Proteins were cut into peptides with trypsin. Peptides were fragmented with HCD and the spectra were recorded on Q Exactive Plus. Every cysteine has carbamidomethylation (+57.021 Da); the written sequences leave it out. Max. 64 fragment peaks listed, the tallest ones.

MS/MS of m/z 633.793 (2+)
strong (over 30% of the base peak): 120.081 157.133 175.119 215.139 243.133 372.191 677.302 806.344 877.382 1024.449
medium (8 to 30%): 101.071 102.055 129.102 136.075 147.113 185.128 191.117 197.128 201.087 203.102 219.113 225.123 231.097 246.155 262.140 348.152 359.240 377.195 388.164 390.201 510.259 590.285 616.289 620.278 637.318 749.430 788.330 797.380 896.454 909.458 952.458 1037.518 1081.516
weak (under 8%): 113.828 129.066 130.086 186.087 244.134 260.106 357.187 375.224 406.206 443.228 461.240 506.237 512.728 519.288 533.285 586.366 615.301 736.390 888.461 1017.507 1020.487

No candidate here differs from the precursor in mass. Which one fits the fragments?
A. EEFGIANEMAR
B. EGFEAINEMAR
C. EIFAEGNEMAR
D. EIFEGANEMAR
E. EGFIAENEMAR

C fits best. b and y ions matched in the spectrum: 5 for A, 5 for B, 14 for C, 10 for D and 5 for E.

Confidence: 99%
Labelled peaks:
mz,ion
215.139,a2
120.081,F immonium
677.302,y6
1024.449,y9
806.344,y7
877.382,y8
243.133,b2
175.119,y1
372.191,b3-H2O
219.113,int FA
191.117,int FA-CO
377.195,y3
225.123,b2-H2O
620.278,y5
788.330,y7-H2O
201.087,int AE
246.155,y2
390.201,b3
102.055,a1
348.152,int FAE
590.285,b5
506.237,y4
512.728,y9++
461.240,b4
443.228,b4-H2O